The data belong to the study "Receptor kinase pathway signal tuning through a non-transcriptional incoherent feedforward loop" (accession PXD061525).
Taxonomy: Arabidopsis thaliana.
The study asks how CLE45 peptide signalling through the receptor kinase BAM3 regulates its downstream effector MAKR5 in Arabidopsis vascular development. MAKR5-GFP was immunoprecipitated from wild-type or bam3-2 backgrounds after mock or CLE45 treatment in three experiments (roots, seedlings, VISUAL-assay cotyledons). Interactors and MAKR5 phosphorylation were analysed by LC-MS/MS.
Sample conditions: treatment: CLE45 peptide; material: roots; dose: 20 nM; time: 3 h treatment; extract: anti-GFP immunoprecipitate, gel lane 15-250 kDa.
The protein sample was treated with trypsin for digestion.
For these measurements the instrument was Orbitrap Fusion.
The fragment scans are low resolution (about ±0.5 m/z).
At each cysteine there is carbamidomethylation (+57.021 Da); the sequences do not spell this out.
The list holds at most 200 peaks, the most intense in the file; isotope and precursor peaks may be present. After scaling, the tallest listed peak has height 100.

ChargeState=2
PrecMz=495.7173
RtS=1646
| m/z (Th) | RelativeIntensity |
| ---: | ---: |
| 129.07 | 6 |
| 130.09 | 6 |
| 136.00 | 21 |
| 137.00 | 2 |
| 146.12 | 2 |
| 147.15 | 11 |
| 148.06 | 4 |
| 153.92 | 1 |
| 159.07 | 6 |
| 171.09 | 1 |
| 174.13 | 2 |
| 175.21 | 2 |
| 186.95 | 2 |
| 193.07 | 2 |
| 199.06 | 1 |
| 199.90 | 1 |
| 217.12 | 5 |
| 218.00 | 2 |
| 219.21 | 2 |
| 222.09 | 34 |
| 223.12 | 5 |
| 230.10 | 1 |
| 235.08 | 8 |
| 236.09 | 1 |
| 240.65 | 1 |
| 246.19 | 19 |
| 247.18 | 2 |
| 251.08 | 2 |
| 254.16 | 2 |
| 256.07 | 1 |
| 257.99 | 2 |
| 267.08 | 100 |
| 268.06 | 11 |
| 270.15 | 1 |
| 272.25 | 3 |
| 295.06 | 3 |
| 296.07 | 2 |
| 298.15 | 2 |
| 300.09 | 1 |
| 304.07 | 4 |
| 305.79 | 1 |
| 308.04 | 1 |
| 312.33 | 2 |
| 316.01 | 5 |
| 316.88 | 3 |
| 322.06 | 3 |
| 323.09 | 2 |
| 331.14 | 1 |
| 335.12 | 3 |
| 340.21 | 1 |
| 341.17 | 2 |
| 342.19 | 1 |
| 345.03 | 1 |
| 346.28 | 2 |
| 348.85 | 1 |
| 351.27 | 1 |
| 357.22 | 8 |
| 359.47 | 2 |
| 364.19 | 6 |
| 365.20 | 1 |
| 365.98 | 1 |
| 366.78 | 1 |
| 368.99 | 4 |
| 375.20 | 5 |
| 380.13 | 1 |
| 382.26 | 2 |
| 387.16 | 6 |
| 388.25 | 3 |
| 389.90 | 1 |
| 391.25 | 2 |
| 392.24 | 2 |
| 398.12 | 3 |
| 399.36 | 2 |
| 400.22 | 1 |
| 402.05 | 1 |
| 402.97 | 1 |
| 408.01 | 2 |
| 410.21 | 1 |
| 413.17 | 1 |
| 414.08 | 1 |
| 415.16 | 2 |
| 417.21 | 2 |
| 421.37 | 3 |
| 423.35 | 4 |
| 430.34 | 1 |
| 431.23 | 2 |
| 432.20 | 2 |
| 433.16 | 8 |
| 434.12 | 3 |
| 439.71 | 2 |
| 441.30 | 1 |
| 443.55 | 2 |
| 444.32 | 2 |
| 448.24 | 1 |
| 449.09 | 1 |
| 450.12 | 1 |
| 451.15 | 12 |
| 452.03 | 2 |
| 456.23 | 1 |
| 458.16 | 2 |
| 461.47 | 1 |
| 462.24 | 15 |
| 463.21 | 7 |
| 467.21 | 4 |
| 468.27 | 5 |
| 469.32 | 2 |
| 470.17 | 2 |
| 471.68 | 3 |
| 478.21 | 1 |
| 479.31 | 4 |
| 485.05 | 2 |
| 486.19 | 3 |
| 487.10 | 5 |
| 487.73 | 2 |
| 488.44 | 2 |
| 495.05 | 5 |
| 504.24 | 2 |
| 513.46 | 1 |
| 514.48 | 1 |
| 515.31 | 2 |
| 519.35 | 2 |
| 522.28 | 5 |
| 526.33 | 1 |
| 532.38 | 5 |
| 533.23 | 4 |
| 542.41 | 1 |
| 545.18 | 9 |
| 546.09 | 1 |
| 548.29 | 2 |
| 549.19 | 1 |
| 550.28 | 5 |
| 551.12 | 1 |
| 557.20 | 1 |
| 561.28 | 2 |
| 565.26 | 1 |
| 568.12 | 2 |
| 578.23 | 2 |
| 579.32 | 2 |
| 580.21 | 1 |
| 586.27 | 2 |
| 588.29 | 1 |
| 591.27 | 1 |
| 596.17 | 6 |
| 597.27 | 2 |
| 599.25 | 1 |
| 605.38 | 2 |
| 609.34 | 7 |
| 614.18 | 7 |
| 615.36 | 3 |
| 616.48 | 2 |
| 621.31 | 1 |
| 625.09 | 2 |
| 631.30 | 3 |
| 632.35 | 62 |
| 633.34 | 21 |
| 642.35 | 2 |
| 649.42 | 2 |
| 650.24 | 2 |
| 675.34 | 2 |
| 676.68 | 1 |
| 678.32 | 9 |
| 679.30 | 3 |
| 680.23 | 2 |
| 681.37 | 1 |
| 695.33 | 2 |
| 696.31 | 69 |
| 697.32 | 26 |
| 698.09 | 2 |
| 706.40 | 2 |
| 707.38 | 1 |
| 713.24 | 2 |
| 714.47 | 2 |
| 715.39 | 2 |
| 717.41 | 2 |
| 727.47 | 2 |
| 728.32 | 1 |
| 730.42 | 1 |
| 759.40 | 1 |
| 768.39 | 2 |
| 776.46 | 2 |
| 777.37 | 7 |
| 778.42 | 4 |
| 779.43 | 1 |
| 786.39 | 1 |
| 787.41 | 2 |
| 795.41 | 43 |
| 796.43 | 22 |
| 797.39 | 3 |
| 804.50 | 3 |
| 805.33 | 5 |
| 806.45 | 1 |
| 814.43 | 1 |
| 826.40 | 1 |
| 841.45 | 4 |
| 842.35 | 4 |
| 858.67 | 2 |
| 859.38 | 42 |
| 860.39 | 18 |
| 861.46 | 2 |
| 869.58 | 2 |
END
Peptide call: MYSM[Oxidation]SEVK (confident)
Modified residues: oxidation on M4 | Elemental formula: C41H67N9O15S2 | Calculated monoisotopic mass: 989.4198 Da | Matched intensity: 37% | Bonds covered: 7 of 7 | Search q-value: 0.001 | Residues whose order the peaks leave open: none
Assigned peaks: 147.15 y1 +K, 246.19 y2 +V, 375.20 y3 +E, 462.24 y4 +S, 609.34 y5 +M[Oxidation], 696.31 y6 +S, 859.38 y7 +Y, 295.06 b2 +MY, 129.07 y1-H2O, 357.22 y3-H2O, 678.32 y6-H2O, 364.19 b3-H2O, 267.08 a2, 136.00 imm. Y, 365.20 b3-H2O M+1, 697.32 y6 M+1, 860.39 y7 M+1